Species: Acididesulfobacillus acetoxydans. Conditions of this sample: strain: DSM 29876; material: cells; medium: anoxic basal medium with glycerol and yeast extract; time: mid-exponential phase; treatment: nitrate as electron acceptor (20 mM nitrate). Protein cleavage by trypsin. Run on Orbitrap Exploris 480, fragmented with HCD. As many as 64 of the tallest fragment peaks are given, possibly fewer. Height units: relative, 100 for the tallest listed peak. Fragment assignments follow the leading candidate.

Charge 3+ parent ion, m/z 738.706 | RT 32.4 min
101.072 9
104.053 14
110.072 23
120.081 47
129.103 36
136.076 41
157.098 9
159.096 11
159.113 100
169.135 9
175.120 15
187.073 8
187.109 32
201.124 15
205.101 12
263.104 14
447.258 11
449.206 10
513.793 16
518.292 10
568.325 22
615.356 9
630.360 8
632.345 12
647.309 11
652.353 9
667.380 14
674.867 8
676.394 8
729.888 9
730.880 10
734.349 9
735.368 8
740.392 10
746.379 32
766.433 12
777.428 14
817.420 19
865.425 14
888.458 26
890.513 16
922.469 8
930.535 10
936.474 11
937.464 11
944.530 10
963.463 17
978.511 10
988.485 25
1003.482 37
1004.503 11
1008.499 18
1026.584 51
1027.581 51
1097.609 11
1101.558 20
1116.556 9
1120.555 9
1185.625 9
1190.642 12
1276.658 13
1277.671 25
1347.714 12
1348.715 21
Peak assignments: Imm-M = 104.053 | Imm-H = 110.072 | Imm-F = 120.081 | y1-H2O = 129.103 | Imm-Y = 136.076 | a2 = 159.113 | b2 = 187.109 | b4 = 449.206 | y9 2+ = 513.793 | y5 = 568.325 | y9 = 1026.584 | y9 isotope = 1027.581 | y12 = 1347.714 | y12 isotope = 1348.715
Candidate: SVFDMSTVASYPYVVHAVNK
How sure: 90%
Theoretical neutral mass: 2213.0827 Da
Bonds covered: 5 of 19
Source protein: Bacterial extracellular solute-binding protein (DEACI_4041, A0A8S0W5J7)
Location: 278-297
Measured neutral mass: 2213.096 Da
Likely co-fragmented peptide: SLSGGWLTYAPVAR/2 at m/z 739.40, with y1 = 175.120 | b2 = 201.124 | y7 = 777.428 | y8 = 890.513 | y11 = 1190.642 | y12 = 1277.671